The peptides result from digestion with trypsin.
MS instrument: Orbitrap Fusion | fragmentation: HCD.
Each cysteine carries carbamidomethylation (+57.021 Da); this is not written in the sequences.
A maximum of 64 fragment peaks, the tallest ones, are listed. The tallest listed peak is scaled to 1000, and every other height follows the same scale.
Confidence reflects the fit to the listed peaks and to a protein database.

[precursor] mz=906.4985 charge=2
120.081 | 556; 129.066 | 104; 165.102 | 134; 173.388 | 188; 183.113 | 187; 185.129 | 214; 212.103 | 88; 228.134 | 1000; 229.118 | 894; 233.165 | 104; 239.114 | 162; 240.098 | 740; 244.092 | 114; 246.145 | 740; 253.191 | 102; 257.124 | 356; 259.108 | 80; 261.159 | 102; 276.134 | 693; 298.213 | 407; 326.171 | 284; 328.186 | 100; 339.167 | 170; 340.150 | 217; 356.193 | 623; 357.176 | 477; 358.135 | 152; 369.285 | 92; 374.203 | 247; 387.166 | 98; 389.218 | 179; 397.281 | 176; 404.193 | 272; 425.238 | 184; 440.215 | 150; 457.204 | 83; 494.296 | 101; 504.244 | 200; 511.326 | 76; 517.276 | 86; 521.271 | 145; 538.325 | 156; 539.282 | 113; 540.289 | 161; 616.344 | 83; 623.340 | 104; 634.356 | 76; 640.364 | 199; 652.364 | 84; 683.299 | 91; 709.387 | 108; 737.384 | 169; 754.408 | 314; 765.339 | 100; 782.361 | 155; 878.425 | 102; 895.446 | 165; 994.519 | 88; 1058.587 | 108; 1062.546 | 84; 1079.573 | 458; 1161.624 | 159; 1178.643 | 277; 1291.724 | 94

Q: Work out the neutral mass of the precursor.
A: The m/z less the proton mass (1.00728), all multiplied by 2, is 1810.982 Da.

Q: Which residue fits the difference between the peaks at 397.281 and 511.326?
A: Gap 114.045: asparagine (N), residue mass 114.043.

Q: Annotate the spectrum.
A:
246.145 y2 +QV
374.203 y3 +Q
521.271 y4 +F
634.356 y5 +L
1058.587 y9
185.129 b2 +LA
298.213 b3 +L
397.281 b4 +V
511.326 b5 +N
640.364 b6 +E
754.408 b7 +N
1079.573 b10 +PLD
1178.643 b11 +V
1291.724 b12 +L
228.134 y2-H2O
229.118 y2-NH3
356.193 y3-H2O
357.176 y3-NH3
504.244 y4-NH3
494.296 b5-NH3
623.340 b6-NH3
737.384 b7-NH3
1062.546 b10-NH3
1161.624 b11-NH3
369.285 a4
212.103 int. NP
233.165 int. LF-CO
244.092 int. NE
257.124 int. QQ
261.159 int. LF
276.134 int. FQ
326.171 int. PLD
328.186 int. LDV
358.135 int. NEN
389.218 int. LFQ
404.193 int. FQQ
425.238 int. PLDV
440.215 int. NPLD
457.204 int. VNEN
517.276 int. LFQQ
538.325 int. PLDVL
120.081 immonium F

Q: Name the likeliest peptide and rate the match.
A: LALVNENPLDVLFQQV
Probability correct: 99%
Other candidates: none close

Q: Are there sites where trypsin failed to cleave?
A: Missed sites: 0.

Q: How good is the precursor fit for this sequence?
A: Using the theoretical m/z of 906.4987, one obtains an error of -0.2 ppm.